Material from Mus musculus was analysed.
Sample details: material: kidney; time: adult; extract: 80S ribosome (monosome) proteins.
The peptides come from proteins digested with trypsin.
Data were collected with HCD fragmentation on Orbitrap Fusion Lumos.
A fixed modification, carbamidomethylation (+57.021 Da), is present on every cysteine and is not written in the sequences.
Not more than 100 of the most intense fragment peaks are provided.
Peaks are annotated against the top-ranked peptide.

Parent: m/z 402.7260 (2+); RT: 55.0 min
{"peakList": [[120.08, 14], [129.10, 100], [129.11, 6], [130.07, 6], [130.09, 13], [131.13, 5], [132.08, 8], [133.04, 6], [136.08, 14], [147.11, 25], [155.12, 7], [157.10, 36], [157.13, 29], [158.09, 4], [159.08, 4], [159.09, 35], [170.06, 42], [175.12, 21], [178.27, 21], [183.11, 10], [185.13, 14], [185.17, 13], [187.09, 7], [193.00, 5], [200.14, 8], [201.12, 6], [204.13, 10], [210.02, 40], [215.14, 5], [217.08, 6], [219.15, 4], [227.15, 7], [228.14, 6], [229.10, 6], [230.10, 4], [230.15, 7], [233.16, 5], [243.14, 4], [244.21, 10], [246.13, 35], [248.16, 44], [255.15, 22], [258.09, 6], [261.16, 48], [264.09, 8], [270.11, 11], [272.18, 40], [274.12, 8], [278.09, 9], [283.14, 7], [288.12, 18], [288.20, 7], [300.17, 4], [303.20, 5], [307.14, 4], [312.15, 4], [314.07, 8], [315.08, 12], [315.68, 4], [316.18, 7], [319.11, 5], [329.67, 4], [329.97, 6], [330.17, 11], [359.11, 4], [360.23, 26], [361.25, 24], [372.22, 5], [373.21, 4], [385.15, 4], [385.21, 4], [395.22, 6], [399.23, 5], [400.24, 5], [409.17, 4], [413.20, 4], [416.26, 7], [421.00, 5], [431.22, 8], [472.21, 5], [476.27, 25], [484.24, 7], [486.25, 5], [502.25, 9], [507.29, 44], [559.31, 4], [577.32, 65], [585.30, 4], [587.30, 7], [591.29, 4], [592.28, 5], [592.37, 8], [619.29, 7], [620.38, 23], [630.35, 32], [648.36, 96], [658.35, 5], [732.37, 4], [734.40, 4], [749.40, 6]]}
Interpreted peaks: 147.11 = y1, 248.16 = y2, 361.25 = y3, 476.27 = y4, 577.32 = y5, 648.36 = y6, 157.10 = b1, 228.14 = b2, 658.35 = b6, 130.09 = y1-NH3, 230.15 = y2-H2O, 559.31 = y5-H2O, 630.35 = y6-H2O, 315.68 = y6-H2O++, 129.10 = a1, 200.14 = a2, 270.11 = internal-ATD-H2O, 288.12 = internal-ATD, 312.15 = internal-TDL-H2O, 330.17 = internal-TDL, 431.22 = internal-TDLT
Leading candidate: (+43.01)-LATDLTK (confidence 0.90)
Modified residues: carbamylation on the N-terminus | Formula: C34H61N9O13 | Precursor error: -1.8 ppm | Matched intensity: 39% | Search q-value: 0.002 | Species: Mus musculus | Measured neutral mass: 803.437 Da | Residues whose order the peaks leave open: none